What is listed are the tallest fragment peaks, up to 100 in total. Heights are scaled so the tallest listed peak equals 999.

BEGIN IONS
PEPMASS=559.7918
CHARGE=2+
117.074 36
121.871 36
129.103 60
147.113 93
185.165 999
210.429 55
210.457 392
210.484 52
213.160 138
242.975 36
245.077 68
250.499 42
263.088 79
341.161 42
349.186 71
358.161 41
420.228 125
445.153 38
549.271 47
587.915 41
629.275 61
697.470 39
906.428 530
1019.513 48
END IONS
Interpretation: VIDEIEAAMK
Confidence: 0.99
Calculated mass: 1117.5689 Da
Share of listed intensity explained: 70%
Backbone bonds with an ion: 6 of 9
Organism: Bacillus subtilis
Neutral mass: 1117.569 Da
Stretches of unproven order: D3-I5, A8-M9
Interpreted peaks:
* 129.103 = y1-H2O+
* 147.113 = y1+
* 185.165 = a2+
* 213.160 = b2+
* 245.077 = internal DE
* 349.186 = y3+
* 358.161 = internal IDE
* 420.228 = y4+
* 549.271 = y5+
* 906.428 = y8+
* 1019.513 = y9+

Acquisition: The sample under study is from Bacillus subtilis subsp. subtilis str. 168. The sample: strain: 168. Proteins were cut into peptides with trypsin. The mass spectrometer was Q Exactive.